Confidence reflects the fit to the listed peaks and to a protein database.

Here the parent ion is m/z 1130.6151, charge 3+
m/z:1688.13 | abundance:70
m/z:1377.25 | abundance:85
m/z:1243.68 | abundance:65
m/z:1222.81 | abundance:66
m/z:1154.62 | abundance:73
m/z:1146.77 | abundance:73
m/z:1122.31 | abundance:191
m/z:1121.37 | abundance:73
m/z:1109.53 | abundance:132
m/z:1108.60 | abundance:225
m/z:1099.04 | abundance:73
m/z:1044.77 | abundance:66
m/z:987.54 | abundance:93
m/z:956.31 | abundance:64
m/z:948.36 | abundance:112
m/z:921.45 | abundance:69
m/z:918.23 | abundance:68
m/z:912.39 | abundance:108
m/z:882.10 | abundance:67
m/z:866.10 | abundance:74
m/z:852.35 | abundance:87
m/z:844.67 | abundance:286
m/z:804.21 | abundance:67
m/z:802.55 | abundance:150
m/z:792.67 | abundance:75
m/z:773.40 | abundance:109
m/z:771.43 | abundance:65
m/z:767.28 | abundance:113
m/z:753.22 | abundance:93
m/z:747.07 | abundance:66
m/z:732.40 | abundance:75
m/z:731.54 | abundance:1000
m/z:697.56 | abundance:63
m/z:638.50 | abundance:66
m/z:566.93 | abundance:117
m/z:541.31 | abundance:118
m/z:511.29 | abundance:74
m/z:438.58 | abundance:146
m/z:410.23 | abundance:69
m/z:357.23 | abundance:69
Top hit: KVPIPNAVEEVVEQAVPEPPQPVTEATPIVGR
Estimated confidence: highly likely
Other contenders: none
PTMs: none
Bond coverage: 8 of 31
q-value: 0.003
Organism: Methylorubrum extorquens
Residues the ladder does not order: K1-I4, P5-E9, E10-V12, E13-Q14, A15-V16, P17-E18, P19-E25, A26-T27, P28-R32
Ions assigned: 357.23 [y7++], 438.58 [b4+], 541.31 [y5+], 638.50 [b12++], 731.54 [y14++], 767.28 [b14++], 802.55 [b15++ or b8-NH3+], 844.67 [y16++], 852.35 [b16++], 948.36 [b9+]

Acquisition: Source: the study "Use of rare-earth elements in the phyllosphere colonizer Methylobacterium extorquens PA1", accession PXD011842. The sample comes from Methylorubrum extorquens PA1. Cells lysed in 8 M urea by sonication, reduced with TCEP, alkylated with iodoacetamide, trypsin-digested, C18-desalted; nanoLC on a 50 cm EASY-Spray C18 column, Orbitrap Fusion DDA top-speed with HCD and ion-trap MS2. Recorded for this sample: strain: PA1; material: bacterial cells. Proteins were digested with trypsin. MS2 spectra: HCD, acquired on Orbitrap Fusion. Fragments were measured at unit resolution, so match them within 0.5 m/z.